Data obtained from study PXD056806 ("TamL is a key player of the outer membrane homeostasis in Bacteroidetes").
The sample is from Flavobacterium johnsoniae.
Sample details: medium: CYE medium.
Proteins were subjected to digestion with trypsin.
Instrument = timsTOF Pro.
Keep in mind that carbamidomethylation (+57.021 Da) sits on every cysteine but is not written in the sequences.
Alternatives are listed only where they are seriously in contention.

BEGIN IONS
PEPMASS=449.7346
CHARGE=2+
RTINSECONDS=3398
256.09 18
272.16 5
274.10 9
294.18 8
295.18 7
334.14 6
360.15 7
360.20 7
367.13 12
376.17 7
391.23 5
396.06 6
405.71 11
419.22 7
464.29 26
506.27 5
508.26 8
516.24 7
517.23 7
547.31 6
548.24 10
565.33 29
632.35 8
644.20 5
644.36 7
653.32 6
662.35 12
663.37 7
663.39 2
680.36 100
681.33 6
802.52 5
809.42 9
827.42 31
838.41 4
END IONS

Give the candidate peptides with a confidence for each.
* AFDTGLFK, high, 99%

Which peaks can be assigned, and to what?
{"294.18": "y2", "464.29": "y4", "565.33": "y5", "680.36": "y6", "827.42": "y7", "334.14": "b3", "547.31": "y5-H2O", "662.35": "y6-H2O", "809.42": "y7-H2O", "256.09": "int. DTG-H2O", "274.10": "int. DTG"}